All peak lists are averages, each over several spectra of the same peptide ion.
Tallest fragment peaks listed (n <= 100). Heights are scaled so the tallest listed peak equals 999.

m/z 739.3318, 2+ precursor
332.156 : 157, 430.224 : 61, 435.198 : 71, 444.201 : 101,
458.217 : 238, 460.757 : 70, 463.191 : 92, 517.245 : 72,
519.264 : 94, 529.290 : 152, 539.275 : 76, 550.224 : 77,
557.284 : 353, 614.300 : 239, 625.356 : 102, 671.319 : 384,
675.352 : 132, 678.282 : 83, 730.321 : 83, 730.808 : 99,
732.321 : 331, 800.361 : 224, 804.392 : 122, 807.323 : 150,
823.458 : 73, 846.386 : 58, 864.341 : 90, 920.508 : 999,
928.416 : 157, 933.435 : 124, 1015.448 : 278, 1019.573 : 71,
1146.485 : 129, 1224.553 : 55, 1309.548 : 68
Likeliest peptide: PAYMSQEGPPMGGR [0.99]
Modifications: none
Formula: C62H96N18O20S2
Share of listed intensity explained: 43%
Order not shown by the fragments: P1-A2, P10-R14
Assignments: 332.16 [b3], 435.20 [a4], 463.19 [b4], 517.25 [y5], 550.22 [b5], 614.30 [y6], 671.32 [y7], 678.28 [b6], 730.32 [p-H2O(2+)], 730.81 [p-NH3(2+)], 800.36 [y8], 807.32 [b7], 864.34 [b8], 928.42 [y9], 1015.45 [y10], 1146.49 [y11], 1309.55 [y12]

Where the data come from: This one is from Zea mays. Tandem mass spectra were obtained by CID.